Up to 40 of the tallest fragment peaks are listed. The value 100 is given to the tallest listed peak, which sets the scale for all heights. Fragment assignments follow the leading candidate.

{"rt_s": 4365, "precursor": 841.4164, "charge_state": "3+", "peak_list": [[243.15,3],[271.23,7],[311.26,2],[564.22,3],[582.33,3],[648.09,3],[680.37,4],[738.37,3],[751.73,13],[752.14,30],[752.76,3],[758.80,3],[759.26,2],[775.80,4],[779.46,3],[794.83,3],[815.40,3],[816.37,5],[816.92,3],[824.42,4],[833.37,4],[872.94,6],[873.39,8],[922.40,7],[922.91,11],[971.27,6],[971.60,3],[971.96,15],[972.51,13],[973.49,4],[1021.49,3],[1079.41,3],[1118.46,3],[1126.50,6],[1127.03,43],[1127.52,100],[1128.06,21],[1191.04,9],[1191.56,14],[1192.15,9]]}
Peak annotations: 816.37 y7; 972.51 y9 +GV; 971.96 y18^2+; 1127.03 y21^2+ +PNV; 751.73 y21^3+; 1191.04 y23^2+ +GA; 271.23 b4; 680.37 b8; 779.46 b9 +V; 564.22 b7-NH3; 973.49 y9 isotope
Best match: AAGAPNVVVLDTEPTDGVESDGPRR
ID confidence: 90%
Competing matches: none
Mods: none
Chemical formula: C105H172N32O40
Calculated monoisotopic mass: 2521.2409 Da
Error: -5.3 ppm
Cleavages seen: 7 of 24
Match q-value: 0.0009
Order not shown by the fragments: G3-A4, P5-V7, L10-D16, G17-V18, E19-R25

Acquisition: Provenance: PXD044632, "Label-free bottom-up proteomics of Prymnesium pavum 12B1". The sample under study is from Prymnesium parvum. Sample conditions: strain: 12B1; material: lyophilized cell pellet; extract: tryptic peptides (urea/SDS lysate). Digestion was done with trypsin. The instrument was Orbitrap Fusion, and the fragmentation method was CID. Fragment tolerance: 0.5 m/z.